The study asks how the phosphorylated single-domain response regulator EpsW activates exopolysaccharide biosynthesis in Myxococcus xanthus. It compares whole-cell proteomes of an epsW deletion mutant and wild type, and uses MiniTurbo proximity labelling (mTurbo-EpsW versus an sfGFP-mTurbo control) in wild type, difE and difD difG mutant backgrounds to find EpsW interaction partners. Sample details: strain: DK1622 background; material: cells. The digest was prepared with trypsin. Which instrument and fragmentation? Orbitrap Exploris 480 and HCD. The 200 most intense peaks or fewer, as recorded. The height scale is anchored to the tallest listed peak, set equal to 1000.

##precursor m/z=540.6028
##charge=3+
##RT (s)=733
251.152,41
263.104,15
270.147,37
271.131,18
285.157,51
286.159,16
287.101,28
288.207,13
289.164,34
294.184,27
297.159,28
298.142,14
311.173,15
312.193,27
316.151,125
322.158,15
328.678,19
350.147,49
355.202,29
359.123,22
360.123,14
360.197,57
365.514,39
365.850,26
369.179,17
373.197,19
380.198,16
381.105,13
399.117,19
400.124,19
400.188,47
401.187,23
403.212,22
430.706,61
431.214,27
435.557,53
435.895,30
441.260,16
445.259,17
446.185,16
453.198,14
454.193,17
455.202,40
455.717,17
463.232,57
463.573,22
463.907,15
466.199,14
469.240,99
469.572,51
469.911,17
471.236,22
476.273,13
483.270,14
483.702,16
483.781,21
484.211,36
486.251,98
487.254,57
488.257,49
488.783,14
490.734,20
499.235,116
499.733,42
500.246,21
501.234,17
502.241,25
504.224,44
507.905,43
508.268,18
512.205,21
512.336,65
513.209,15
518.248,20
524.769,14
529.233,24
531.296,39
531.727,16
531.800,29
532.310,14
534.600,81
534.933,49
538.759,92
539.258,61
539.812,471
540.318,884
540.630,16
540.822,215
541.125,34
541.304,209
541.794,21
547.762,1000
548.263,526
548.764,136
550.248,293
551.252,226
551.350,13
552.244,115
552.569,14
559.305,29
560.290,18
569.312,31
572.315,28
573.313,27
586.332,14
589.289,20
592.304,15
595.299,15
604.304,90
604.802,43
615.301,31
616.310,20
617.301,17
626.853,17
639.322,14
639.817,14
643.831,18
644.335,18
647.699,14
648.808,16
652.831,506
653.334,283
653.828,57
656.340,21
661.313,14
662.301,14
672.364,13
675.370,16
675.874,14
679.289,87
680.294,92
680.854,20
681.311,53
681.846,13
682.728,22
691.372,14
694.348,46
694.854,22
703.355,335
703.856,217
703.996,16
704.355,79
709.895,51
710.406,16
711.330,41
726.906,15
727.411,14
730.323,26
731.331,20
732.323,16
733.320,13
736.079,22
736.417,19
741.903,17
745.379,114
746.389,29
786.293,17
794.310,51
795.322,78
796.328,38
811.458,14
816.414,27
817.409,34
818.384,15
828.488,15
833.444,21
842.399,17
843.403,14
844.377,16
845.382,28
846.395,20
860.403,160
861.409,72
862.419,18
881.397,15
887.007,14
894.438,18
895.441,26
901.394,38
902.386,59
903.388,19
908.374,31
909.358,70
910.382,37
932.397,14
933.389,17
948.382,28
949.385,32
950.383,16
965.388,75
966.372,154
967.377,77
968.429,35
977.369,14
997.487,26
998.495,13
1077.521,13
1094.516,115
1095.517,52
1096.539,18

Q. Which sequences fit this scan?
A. DVTPIPHN(+0.98)GC(+57.02)RQPK
Posterior probability: 99%
Lower-ranked matches: none

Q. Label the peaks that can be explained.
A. 298.142 (b3-H2O), 312.193 (internal TPI), 316.151 (b3), 350.147 (internal PHN(+0.98)), 355.202 (y3-NH3), 373.197 (y6^2), 430.706 (y7^2), 435.557 (y11^3), 435.895 (y11^3 13C), 445.259 (internal PIPH), 463.232 (internal IPHN(+0.98)), 469.240 (y12^3), 469.572 (y12^3 13C), 499.235 (y8^2), 499.733 (y8^2 13C), 534.600 (precursor-H2O^3), 534.933 (precursor-H2O^3 13C), 547.762 (y9^2), 548.263 (y9^2 13C), 548.764 (y9^2 13C2), 604.304 (y10^2), 604.802 (y10^2 13C), 617.301 (internal PIPHN(+0.98)G), 652.831 (y11^2), 653.334 (y11^2 13C), 694.348 (y12-H2O^2), 694.854 (y12-H2O^2 13C), 703.355 (y12^2), 703.856 (y12^2 13C), 704.355 (y12^2 13C2), 745.379 (y6), 860.403 (y7), 861.409 (y7 13C), 862.419 (y7 13C2), 1094.516 (y9), 1095.517 (y9 13C)